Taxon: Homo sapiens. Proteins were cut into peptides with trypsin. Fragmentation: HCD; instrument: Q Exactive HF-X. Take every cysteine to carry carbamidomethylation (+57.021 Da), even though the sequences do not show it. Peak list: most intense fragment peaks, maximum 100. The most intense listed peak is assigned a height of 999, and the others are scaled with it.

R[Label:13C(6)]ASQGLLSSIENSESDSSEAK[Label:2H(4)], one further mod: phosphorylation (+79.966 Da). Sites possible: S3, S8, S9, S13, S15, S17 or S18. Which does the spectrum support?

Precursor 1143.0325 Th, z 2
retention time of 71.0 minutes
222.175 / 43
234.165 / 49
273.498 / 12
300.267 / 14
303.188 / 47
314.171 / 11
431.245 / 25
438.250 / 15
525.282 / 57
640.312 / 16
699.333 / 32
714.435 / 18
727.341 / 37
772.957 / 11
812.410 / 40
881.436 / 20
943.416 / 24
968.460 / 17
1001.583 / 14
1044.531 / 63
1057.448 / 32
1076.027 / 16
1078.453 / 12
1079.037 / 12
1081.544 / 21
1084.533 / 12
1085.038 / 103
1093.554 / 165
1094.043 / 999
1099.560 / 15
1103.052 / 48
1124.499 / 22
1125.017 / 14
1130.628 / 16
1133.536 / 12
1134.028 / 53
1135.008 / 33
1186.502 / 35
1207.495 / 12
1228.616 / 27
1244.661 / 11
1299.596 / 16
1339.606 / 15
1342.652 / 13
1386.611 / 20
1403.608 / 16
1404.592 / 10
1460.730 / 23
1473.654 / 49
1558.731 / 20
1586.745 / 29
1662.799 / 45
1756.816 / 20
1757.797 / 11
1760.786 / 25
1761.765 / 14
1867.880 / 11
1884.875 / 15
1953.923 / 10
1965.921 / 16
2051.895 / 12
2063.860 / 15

The modification is located at S3, i.e. R[Label:13C(6)]AS[Phospho]QGLLSSIENSESDSSEAK[Label:2H(4)]. b6 at 699.333, b7 at 812.410 and y14 at 1473.654 can be matched with the modification on S3, but not with it on S8. b6 at 699.333, b7 at 812.410 and y14 at 1473.654 will fit S3 but will not fit S9. S3 fits b7 at 812.410, y11 at 1186.502 and y14 at 1473.654; the alternative, S13, fails to.

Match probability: 0.99
Matched peaks: y2 (222.175) | y4 (438.250) | y5 (525.282) | y6 (640.312) | y7 (727.341) | y9 (943.416) | y10 (1057.448) | y11 (1186.502) | y12 (1299.596) | y13 (1386.611) | y14 (1473.654) | y15 (1586.745) | y17 (1756.816) | y18 (1884.875) | y19 (2051.895) | b2 (234.165) | b6 (699.333) | b7 (812.410) | b10 (1099.560) | b11 (1228.616) | b12 (1342.652) | b14 (1558.731) | b16 (1760.786) | b19 (2063.860) | y18-NH3 (1867.880) | y19-H3PO4 (1953.923) | b3-H3PO4 (303.188) | b4-H3PO4 (431.245) | b7-H3PO4 (714.435) | b8-H2O (881.436) | b9-H2O (968.460) | b10-H3PO4 (1001.583) | b10-H2O (1081.544) | b11-H3PO4 (1130.628) | b12-H3PO4 (1244.661) | b14-H3PO4 (1460.730) | b16-H3PO4 (1662.799) | b19-H3PO4 (1965.921) | p-H3PO4^2 (1094.043) | p-H2O^2 (1134.028)